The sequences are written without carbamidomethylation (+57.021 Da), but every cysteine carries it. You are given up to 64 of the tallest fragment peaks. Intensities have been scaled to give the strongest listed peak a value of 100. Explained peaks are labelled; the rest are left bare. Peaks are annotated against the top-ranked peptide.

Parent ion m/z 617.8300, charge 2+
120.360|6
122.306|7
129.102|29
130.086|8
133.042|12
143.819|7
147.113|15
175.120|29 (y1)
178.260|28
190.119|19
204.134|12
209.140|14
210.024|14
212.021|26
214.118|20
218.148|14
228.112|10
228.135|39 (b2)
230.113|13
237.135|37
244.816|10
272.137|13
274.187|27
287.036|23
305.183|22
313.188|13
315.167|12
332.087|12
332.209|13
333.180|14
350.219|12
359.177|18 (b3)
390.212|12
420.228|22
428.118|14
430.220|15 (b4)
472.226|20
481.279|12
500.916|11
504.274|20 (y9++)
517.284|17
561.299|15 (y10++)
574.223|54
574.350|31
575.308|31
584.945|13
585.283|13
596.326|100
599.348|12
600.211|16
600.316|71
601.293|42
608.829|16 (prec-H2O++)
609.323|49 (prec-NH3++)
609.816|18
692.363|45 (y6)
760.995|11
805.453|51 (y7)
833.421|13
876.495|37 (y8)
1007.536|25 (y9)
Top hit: LNMALSSSQKR - 0.99
Molecular formula: C50H91N17O17S; Precursor mass error: -3.6 ppm; Bond coverage: 6 of 10; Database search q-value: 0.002; From protein: Golgb1 protein (Golgb1, B2RWW2); Species: Mus musculus; Precursor neutral mass: 1233.645 Da; Residues the ladder does not order: S6-K10

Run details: The sample under study is from Mus musculus. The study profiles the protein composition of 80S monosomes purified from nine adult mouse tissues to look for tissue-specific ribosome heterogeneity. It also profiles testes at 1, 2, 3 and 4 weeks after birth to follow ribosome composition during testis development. The sample was digested using trypsin. Instrument: Orbitrap Fusion Lumos, HCD.